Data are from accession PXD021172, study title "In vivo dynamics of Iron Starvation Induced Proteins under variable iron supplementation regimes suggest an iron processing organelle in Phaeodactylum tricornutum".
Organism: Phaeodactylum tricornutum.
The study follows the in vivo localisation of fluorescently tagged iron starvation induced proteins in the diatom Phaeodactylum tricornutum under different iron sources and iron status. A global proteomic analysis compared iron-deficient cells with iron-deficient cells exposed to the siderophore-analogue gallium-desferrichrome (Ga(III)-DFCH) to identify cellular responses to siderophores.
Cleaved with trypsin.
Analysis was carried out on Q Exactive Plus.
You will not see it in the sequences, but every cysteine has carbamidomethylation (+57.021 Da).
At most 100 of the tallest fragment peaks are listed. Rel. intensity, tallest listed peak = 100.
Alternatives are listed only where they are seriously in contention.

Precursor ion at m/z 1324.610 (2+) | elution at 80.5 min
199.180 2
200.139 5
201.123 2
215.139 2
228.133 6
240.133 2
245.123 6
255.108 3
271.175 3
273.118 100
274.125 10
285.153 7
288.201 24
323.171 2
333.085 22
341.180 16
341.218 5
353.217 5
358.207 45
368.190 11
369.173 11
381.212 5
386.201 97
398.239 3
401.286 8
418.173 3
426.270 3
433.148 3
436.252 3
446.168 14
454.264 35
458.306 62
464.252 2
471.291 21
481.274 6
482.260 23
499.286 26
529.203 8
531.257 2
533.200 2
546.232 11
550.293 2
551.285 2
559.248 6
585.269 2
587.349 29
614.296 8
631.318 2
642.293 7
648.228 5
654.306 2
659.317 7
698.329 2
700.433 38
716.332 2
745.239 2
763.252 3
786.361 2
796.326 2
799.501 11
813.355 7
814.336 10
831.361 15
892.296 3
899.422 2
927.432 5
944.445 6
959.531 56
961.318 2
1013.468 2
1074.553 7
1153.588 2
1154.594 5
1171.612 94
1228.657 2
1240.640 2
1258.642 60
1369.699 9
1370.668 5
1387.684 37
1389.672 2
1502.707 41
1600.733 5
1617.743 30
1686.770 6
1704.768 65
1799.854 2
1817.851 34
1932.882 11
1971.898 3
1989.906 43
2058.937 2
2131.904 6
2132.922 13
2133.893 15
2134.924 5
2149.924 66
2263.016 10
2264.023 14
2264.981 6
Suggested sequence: TGNLICGDLSDDESPDCVLEGILR
Confidence: 99%
Chemical formula: C108H178N30O43S2
Calculated monoisotopic mass: 2647.2105 Da
Bonds covered: 20 of 23
Organism: Phaeodactylum tricornutum
Neutral mass: 2647.205 Da
Peak annotations: 273.118 = b3, 386.201 = b4, 1171.612 = y10, 2149.924 = y19, 1704.768 = y15, 458.306 = y4, 1258.642 = y11, 959.531 = y8, 358.207 = a4, 1989.906 = y18, 1502.707 = y13, 700.433 = y6, 1387.684 = y12, 1817.851 = y16, 1617.743 = y14, 587.349 = y5, 499.286 = b5, 288.201 = y2, 482.260 = b5-NH3, 333.085 = int. CGD, 471.291 = a5, 831.361 = b8, 2264.023 = y20 13C, 446.168 = int. ICGD, 2132.922 = y19-NH3, 1932.882 = y17, 799.501 = y7, 368.190 = b4-H2O, 369.173 = b4-NH3, 814.336 = b8-NH3, 2263.016 = y20, 401.286 = y3, 642.293 = b6-NH3, 285.153 = int. GNL, 813.355 = b8-H2O, 659.317 = b6, 1074.553 = y9, 2131.904 = y19-H2O, 228.133 = int. NL, 481.274 = b5-H2O, 1686.770 = y15-H2O, 245.123 = a3, 944.445 = b9, 341.218 = int. NLI, 1370.668 = y12-NH3, 200.139 = int. NL-CO, 1154.594 = y10-NH3, 255.108 = b3-H2O, 271.175 = y2-NH3, 1971.898 = y18-H2O, 398.239 = int. GNLI, 1013.468 = b10-H2O, 698.329 = b7-H2O, 1240.640 = y11-H2O, 631.318 = a6, 1799.854 = y16-H2O, 1153.588 = y10-H2O, 716.332 = b7, 201.123 = int. LS, 585.269 = int. PDCVL